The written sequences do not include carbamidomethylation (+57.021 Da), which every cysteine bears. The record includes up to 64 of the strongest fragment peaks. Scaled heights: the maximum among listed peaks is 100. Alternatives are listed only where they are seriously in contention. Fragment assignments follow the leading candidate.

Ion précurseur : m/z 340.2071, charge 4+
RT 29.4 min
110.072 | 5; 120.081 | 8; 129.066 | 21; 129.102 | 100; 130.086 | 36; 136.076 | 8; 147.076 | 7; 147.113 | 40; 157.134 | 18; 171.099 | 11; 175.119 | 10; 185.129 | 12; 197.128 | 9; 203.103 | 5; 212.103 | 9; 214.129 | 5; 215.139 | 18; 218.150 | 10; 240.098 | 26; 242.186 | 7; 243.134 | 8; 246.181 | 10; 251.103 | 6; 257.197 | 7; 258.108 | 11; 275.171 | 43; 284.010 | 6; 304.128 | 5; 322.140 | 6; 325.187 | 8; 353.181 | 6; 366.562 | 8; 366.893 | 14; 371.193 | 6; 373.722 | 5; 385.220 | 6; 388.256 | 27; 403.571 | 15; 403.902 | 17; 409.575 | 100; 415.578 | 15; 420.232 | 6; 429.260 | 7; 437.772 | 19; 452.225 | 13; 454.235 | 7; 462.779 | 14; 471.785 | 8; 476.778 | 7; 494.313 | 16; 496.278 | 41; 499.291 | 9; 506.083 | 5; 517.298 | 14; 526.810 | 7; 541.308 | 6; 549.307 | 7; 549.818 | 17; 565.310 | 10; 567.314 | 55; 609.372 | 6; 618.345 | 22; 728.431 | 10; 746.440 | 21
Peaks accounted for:
ion	m/z
y1 +K	147.113
y2 +A	218.150
y3 +G	275.171
y4 +L	388.256
y5 +E	517.298
y6 +T	618.345
y7 +K	746.440
y7(2+)	373.722
y8(2+) +K	437.772
y9(2+) +I	494.313
y11(3+) +EQ	415.578
b2 +LE	243.134
b3 +Q	371.193
y1-H2O	129.102
y1-NH3	130.086
y5-H2O	499.291
y7-H2O	728.431
y8-NH3(2+)	429.260
b3-H2O	353.181
b8-H2O(2+)	476.778
a2	215.139
Suggested sequence: LEQIKKTELGAK [very strong, 99%]
Mass error: +1.2 ppm | Matched intensity: 43% | From protein: Eukaryotic translation initiation factor 3 subunit A (EIF3A, Q14152) | Organism: Homo sapiens | Measured neutral mass: 1356.799 Da | Order not shown by the fragments: none

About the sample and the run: The origin of the sample is Homo sapiens. Proteins were cut into peptides with trypsin. Fragmentation by HCD.